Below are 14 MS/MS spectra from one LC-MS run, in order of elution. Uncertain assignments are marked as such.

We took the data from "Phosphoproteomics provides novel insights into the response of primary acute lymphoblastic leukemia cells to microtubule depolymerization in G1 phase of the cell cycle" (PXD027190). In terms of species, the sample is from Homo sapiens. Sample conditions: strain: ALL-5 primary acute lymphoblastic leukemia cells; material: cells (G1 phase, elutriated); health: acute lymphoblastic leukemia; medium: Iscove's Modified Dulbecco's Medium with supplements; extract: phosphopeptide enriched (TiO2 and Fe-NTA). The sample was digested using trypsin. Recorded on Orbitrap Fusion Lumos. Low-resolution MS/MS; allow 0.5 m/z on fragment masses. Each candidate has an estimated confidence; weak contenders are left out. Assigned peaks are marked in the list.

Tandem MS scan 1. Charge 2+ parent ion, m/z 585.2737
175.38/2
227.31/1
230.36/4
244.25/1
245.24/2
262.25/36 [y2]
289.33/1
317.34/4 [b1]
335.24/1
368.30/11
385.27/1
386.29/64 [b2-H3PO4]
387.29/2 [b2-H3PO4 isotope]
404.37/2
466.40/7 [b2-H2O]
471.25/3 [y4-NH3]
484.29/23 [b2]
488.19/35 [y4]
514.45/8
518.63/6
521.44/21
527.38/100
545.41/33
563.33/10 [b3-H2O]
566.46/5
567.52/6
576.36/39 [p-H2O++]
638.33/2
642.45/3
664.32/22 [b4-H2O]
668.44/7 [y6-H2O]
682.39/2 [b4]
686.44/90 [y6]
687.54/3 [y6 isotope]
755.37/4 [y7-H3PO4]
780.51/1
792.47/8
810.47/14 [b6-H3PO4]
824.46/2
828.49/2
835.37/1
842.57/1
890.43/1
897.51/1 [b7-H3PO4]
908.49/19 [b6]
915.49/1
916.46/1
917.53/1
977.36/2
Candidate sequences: {"(+229.16)-SS(+79.97)PTPESR": 0.98}
Elemental formula: C42[13C]4H78N12[15N]O20P
Protein match: Zinc finger protein 784 (ZNF784, Q8NCA9)

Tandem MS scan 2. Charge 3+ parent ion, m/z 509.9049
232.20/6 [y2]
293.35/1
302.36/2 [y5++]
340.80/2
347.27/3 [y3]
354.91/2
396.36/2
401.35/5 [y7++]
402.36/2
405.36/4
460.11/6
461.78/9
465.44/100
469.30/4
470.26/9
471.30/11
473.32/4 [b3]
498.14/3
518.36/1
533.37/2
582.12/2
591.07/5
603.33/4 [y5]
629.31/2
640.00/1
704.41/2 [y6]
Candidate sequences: {"(+229.16)-ATASS(+79.97)PTQQDGR": 0.60, "(+229.16)-ATAS(+79.97)SPTQQDGR": 0.30}
The doubt is over which residue is modified.
Protein match: Centrosome-associated protein CEP250 (CEP250, Q9BV73)

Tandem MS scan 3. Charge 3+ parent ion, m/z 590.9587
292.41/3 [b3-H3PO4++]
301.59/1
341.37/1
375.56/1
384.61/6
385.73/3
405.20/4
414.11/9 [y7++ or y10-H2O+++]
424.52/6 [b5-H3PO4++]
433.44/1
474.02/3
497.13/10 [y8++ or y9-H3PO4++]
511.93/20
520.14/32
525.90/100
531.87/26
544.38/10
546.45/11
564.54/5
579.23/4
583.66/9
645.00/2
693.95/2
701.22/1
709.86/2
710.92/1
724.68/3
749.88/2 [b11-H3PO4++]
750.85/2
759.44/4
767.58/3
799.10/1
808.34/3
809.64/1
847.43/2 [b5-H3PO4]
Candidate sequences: {"(+229.16)-RQS(+79.97)PS(+79.97)PSTRPIR": 0.60, "(+229.16)-RQS(+79.97)PSPS(+79.97)TRPIR": 0.15, "(+229.16)-RQSPS(+79.97)PS(+79.97)TRPIR": 0.05}
The doubt is over which residue is modified.
Protein match: Serine/arginine repetitive matrix protein 1 (SRRM1, Q8IYB3)

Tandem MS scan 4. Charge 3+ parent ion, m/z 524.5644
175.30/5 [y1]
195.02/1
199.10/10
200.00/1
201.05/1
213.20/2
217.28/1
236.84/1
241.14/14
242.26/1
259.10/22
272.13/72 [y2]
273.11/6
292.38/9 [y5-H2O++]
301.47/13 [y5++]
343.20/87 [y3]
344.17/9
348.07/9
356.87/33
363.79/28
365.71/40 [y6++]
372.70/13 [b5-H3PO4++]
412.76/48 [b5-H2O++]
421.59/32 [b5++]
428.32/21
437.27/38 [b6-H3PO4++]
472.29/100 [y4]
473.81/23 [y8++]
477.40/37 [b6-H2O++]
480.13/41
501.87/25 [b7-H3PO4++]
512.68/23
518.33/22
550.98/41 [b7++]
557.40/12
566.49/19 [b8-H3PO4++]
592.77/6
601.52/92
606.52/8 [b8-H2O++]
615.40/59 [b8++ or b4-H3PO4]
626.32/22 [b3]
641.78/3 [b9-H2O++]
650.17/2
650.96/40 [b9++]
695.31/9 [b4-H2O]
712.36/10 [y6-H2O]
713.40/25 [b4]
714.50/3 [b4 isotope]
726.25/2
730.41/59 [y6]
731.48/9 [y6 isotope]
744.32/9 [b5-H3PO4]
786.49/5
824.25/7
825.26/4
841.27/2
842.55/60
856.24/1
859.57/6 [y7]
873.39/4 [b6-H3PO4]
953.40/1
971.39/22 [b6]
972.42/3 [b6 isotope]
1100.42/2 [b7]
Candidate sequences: {"(+229.16)-TS(+79.97)QSEEEEAPR": 0.60, "(+229.16)-T(+79.97)SQSEEEEAPR": 0.35}
The doubt is over which residue is modified.
Protein match: [F-actin]-monooxygenase MICAL3 (MICAL3, Q7RTP6)

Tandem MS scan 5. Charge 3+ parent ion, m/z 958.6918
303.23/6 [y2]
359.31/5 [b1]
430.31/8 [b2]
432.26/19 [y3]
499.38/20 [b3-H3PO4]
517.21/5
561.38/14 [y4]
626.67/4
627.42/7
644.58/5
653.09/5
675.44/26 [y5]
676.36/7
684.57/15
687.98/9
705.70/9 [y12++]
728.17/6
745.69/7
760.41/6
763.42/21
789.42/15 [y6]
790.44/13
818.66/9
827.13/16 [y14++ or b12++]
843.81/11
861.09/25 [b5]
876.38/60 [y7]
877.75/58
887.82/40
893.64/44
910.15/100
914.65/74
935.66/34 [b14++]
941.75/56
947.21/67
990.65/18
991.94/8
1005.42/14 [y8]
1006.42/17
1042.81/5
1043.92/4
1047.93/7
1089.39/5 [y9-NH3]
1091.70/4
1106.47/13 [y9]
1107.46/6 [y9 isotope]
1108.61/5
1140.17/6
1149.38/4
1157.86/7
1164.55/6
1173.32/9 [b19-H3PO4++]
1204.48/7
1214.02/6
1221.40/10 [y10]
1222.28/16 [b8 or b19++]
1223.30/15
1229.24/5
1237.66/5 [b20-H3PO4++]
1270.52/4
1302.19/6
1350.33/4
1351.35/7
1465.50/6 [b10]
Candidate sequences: {"(+229.16)-EAS(+79.97)PS(+79.97)NSC(+57.02)QDSTDTESNNEEQR": 0.35, "(+229.16)-EAS(+79.97)PSNS(+79.97)C(+57.02)QDSTDTESNNEEQR": 0.20, "(+229.16)-EAS(+79.97)PSNSC(+57.02)QDS(+79.97)TDTESNNEEQR": 0.20, "(+229.16)-EASPS(+79.97)NS(+79.97)C(+57.02)QDSTDTESNNEEQR": 0.05}
The doubt is over which residue is modified.
Protein match: DNA-binding protein Ikaros (IKZF1, Q13422)

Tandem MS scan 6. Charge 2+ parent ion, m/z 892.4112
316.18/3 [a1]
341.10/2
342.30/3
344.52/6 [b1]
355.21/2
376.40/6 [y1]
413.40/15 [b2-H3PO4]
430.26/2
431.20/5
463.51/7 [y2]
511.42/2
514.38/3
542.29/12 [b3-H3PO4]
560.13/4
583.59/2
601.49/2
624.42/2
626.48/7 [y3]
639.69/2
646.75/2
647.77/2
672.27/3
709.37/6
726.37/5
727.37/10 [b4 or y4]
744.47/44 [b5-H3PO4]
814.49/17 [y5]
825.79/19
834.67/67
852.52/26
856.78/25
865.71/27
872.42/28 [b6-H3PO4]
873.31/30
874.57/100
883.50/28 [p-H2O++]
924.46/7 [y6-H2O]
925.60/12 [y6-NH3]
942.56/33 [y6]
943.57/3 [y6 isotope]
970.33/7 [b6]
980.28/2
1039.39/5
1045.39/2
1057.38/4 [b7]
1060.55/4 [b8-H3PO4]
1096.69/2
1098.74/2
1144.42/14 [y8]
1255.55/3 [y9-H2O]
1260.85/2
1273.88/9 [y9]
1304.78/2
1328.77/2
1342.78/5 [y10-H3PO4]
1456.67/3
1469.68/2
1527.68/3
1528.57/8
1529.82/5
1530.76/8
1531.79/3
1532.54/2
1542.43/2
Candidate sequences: {"(+229.16)-NS(+79.97)ESDQSTYSK(+229.16)": 0.60, "(+229.16)-NSES(+79.97)DQSTYSK(+229.16)": 0.40}
The doubt is over which residue is modified.
Protein match: NK-tumor recognition protein (NKTR, P30414)

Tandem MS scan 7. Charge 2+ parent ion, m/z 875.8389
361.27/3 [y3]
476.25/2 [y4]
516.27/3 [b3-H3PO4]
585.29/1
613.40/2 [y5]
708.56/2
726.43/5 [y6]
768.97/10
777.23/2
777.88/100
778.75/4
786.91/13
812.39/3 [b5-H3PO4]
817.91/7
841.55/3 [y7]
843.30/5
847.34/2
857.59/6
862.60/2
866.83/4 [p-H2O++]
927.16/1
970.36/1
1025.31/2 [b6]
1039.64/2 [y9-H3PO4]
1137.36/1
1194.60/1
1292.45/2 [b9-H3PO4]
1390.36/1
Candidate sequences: {"(+229.16)-C(+57.02)GS(+79.97)S(+79.97)EDLHDSVR": 0.90}
Elemental formula: C60[13C]4H106N19[15N]O31P2S
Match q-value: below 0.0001
Protein match: Hepatoma-derived growth factor-related protein 2 (HDGFL2, Q7Z4V5)

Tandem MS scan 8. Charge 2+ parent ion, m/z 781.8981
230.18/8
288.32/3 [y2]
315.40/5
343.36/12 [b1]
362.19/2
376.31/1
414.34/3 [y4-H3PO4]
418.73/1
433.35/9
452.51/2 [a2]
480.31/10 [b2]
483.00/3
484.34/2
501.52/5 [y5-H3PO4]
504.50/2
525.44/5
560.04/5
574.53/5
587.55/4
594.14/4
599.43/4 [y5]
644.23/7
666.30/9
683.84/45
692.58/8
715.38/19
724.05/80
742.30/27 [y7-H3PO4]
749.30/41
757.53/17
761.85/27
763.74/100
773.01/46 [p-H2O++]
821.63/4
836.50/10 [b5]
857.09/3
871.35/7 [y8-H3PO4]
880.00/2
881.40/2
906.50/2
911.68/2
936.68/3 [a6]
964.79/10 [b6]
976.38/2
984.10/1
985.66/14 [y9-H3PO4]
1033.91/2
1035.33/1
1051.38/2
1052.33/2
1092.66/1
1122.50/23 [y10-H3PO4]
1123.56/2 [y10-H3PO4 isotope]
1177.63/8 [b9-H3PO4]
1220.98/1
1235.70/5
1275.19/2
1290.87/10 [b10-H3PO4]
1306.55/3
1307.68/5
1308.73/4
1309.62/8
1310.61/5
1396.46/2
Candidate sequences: {"(+229.16)-LHNELQSGS(+79.97)LR": 0.85, "(+229.16)-LHNELQS(+79.97)GSLR": 0.10}
The doubt is over which residue is modified.
Elemental formula: C60[13C]4H109N19[15N]O23P
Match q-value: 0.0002
Protein match: RRP12-like protein (RRP12, Q5JTH9)

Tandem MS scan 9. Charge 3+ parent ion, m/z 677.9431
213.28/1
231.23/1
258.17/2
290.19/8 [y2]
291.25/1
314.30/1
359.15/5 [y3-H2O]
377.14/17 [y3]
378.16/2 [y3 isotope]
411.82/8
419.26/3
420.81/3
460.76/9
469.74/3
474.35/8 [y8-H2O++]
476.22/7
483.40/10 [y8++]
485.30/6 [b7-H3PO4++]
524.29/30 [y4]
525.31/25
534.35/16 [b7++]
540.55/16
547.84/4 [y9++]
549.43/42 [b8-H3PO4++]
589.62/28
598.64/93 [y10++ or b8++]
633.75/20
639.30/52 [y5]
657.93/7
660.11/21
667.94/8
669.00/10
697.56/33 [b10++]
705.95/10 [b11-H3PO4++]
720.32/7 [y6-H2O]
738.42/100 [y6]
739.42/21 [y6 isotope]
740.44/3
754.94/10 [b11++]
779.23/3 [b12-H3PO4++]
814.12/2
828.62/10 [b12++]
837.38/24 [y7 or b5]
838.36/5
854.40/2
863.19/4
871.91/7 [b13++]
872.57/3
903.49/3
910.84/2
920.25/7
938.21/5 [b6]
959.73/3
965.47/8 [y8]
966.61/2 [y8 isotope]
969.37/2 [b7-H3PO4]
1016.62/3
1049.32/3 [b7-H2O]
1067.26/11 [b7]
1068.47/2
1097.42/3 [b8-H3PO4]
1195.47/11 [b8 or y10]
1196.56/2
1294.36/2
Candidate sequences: {"(+229.16)-S(+79.97)SGS(+79.97)ETEQVVDFSDR": 0.45, "(+229.16)-SS(+79.97)GS(+79.97)ETEQVVDFSDR": 0.30, "(+229.16)-S(+79.97)S(+79.97)GSETEQVVDFSDR": 0.05, "(+229.16)-SSGS(+79.97)ET(+79.97)EQVVDFSDR": 0.05}
The doubt is over which residue is modified.
Protein match: Histone acetyltransferase KAT7 (KAT7, O95251)

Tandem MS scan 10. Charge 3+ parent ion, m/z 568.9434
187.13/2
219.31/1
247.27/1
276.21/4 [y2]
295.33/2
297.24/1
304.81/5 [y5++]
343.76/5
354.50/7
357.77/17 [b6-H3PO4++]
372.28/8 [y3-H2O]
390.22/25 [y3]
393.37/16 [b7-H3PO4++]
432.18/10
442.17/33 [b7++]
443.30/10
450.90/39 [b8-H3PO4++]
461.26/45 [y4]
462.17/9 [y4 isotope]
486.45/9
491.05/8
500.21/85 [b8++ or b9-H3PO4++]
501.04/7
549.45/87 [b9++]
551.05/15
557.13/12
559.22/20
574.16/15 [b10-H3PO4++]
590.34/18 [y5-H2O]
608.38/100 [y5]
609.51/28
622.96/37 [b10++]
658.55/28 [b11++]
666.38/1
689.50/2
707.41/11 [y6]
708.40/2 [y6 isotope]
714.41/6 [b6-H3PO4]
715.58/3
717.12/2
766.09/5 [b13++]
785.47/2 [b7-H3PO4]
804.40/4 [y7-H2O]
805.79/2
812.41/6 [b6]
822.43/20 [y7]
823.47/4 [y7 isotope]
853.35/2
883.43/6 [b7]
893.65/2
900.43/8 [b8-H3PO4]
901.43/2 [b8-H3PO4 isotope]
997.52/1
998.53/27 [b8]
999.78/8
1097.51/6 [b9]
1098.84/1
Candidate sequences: {"(+229.16)-GTSGS(+79.97)LADVFANTR": 0.55, "(+229.16)-GTS(+79.97)GSLADVFANTR": 0.30, "(+229.16)-GT(+79.97)SGSLADVFANTR": 0.10}
The doubt is over which residue is modified.
Protein match: Disco-interacting protein 2 homolog B (DIP2B, Q9P265)

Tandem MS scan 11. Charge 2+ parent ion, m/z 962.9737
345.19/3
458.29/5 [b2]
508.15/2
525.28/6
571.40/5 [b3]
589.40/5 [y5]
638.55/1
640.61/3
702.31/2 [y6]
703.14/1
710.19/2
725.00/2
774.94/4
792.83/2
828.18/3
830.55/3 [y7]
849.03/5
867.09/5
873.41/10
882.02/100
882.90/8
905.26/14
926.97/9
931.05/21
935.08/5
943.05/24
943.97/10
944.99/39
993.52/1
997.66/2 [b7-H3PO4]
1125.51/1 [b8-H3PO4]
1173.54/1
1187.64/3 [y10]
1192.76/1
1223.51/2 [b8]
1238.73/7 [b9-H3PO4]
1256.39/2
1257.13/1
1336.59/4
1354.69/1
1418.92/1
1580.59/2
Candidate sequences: {"(+229.16)-DLIS(+79.97)NNEQLPM(+15.99)LGR": 0.90}
Elemental formula: C75[13C]4H135N21[15N]O29PS
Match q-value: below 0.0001
Protein match: HLA class II histocompatibility antigen gamma chain (CD74, P04233)

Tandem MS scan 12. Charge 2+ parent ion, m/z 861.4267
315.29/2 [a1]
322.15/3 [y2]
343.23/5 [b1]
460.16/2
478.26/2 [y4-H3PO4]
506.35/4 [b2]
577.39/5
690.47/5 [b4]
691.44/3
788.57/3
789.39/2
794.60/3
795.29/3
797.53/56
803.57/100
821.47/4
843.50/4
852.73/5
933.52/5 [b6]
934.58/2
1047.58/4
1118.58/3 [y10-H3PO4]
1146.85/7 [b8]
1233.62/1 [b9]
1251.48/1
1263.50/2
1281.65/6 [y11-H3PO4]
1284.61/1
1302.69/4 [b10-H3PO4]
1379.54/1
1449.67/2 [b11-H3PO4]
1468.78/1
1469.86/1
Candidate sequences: {"(+229.16)-IYALNENVSS(+79.97)FR": 0.90, "(+229.16)-IYALNENVS(+79.97)SFR": 0.10}
The doubt is over which residue is modified.
Elemental formula: C71[13C]4H118N18[15N]O25P
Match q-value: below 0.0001
Protein match: UV radiation resistance-associated gene protein (UVRAG, Q9P2Y5)

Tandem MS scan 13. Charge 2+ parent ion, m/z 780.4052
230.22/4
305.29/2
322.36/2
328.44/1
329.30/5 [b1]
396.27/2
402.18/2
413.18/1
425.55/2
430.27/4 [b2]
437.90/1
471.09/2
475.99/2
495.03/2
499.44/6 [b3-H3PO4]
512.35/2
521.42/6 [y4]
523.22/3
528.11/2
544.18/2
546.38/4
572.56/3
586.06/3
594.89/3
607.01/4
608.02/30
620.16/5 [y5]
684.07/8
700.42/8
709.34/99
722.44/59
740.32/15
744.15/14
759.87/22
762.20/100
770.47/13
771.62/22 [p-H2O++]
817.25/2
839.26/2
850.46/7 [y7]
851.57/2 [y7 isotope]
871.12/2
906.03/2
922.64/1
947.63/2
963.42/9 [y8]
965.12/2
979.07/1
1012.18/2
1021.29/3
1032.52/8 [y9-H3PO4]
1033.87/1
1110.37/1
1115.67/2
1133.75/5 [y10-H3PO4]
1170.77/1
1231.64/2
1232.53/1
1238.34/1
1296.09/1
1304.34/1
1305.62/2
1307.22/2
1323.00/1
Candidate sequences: {"(+229.16)-VTS(+79.97)LETVAQFR": 0.98}
Elemental formula: C63[13C]4H112N16[15N]O23P
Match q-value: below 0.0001
Protein match: Ubiquitin carboxyl-terminal hydrolase 42 (USP42, Q9H9J4)

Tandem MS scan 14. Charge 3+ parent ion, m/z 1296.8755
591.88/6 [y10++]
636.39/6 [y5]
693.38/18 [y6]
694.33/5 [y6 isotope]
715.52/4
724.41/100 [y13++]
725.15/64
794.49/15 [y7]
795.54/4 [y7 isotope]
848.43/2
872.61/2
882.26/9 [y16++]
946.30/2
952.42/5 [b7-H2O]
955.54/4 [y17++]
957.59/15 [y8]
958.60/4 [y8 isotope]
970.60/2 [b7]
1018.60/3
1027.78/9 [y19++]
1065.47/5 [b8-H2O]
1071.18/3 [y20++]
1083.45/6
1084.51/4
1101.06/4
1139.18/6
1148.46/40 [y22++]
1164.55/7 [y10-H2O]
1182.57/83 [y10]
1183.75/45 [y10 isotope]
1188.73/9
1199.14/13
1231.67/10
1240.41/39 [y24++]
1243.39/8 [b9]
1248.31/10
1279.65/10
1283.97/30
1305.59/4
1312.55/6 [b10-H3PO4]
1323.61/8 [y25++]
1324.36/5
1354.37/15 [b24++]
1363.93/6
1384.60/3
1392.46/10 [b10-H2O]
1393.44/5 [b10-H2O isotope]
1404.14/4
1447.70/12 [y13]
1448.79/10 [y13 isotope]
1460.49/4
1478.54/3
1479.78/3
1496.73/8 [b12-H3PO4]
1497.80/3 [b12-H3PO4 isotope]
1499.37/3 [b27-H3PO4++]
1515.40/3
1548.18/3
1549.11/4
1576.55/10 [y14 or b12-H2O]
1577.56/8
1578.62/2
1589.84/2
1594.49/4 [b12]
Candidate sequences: {"(+229.16)-QAS(+79.97)TGSELC(+57.02)S(+79.97)PSPGSGSFGEEPPAPQYTGPFC(+57.02)GR": 0.25, "(+229.16)-QAS(+79.97)TGS(+79.97)ELC(+57.02)SPSPGSGSFGEEPPAPQYTGPFC(+57.02)GR": 0.15, "(+229.16)-QASTGS(+79.97)ELC(+57.02)S(+79.97)PSPGSGSFGEEPPAPQYTGPFC(+57.02)GR": 0.10, "(+229.16)-QAST(+79.97)GSELC(+57.02)S(+79.97)PSPGSGSFGEEPPAPQYTGPFC(+57.02)GR": 0.10}
The doubt is over which residue is modified.